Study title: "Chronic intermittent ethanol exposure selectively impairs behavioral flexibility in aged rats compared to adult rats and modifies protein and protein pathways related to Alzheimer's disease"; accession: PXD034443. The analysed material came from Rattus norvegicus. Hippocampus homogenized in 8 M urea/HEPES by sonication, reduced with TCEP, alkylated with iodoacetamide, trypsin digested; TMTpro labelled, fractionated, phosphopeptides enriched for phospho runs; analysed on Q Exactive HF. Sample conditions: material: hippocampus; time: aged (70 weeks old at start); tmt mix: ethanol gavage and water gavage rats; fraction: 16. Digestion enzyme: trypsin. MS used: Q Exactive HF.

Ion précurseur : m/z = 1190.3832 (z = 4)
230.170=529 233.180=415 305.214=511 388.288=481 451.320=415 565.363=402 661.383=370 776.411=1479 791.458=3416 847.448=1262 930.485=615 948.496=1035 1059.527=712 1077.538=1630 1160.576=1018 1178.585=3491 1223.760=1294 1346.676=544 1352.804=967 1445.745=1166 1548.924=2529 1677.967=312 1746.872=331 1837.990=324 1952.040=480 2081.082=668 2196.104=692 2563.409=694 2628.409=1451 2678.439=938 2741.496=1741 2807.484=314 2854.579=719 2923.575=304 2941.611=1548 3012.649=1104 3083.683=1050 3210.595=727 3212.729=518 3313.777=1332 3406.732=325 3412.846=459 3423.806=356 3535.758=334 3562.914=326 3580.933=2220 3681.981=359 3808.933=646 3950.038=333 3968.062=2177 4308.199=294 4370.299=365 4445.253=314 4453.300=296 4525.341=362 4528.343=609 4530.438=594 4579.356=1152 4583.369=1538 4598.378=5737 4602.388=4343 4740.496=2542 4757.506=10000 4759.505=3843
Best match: [Acetyl]-ADK[TMTpro]DATETPAVTEAASILK[TMTpro]DENC[Carbamidomethyl]EPVEK[TMTpro]PENK[TMTpro] - firm, 99%
Modifications: acetylation on the N-terminus, a TMTpro tag on K3, a TMTpro tag on K19, carbamidomethylation on C23, a TMTpro tag on K28 and a TMTpro tag on K32
Monoisotopic mass: 4757.5063 Da
Share of listed intensity explained: 57%
Backbone bonds with an ion: 27 of 31
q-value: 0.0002
Measured neutral mass: 4757.504 Da
What each peak is:
451.320,y1
565.363,y2
791.458,y4
1223.760,y5
1352.804,y6
1548.924,y8
1677.967,y9
1837.990,y10
1952.040,y11
2081.082,y12
2196.104,y13
2628.409,y14
2741.496,y15
2854.579,y16
2941.611,y17
3012.649,y18
3083.683,y19
3212.729,y20
3313.777,y21
3412.846,y22
3580.933,y24
3681.981,y25
4530.438,y30
661.383,b3
776.411,b4
847.448,b5
948.496,b6
1077.538,b7
1178.585,b8
1346.676,b10
1445.745,b11
1746.872,b14
2563.409,b19
2678.439,b20
2807.484,b21
3210.595,b24
3406.732,b26
3535.758,b27
3968.062,b28
4308.199,b31
3562.914,y24-H2O
930.485,b6-H2O
1059.527,b7-H2O
1160.576,b8-H2O
3950.038,b28-H2O
305.214,intact tag